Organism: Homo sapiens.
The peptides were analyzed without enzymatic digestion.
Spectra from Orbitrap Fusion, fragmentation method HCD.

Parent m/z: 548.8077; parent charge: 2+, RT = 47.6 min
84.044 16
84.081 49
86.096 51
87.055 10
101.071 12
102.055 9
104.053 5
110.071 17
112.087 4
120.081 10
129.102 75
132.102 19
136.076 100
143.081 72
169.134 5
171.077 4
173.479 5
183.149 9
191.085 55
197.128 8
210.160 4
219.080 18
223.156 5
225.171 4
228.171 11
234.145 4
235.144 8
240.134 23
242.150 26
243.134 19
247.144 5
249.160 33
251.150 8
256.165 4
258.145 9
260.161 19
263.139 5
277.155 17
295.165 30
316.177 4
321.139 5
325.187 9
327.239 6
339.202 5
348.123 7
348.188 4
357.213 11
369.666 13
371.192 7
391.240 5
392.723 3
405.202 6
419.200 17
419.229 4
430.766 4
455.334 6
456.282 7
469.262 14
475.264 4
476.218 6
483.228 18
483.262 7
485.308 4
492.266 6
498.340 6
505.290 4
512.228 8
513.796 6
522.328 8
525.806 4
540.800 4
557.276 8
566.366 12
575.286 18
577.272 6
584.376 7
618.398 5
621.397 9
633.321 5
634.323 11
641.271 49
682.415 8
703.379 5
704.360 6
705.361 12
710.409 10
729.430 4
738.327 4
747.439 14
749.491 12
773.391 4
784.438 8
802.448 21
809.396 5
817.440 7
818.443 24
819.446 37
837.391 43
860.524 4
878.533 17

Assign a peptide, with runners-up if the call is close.
SMEKVKVYL (prob. 99%)

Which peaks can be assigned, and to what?
132.102 y1+ | 295.165 y2+ | 522.328 y4+ | 621.397 y5+ | 749.491 y6+ | 878.533 y7+ | 505.290 y8++ | 219.080 b2+ | 348.123 b3+ | 476.218 b4+ | 575.286 b5+ | 703.379 b6+ | 802.448 b7+ | 483.262 b8++ | 277.155 y2-H2O+ | 860.524 y7-H2O+ | 430.766 y7-H2O++ | 557.276 b5-H2O+ | 784.438 b7-H2O+ | 392.723 b7-H2O++ | 191.085 a2+ | 327.239 int. VKV | 339.202 int. EKV-H2O | 357.213 int. EKV | 455.334 int. KVKV | 485.308 int. EKVK | 84.044 imm. E-H2O | 84.081 imm. K-NH3 | 86.096 imm. L/I | 102.055 imm. E | 104.053 imm. M | 136.076 imm. Y

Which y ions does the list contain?
y1, y2, y4, y5, y6, y7 and y8.

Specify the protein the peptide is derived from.
Kinesin-like protein KIF20A (KIF20A, O95235), residues 61 to 69.

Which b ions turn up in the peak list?
b2, b3, b4, b5, b6, b7 and b8.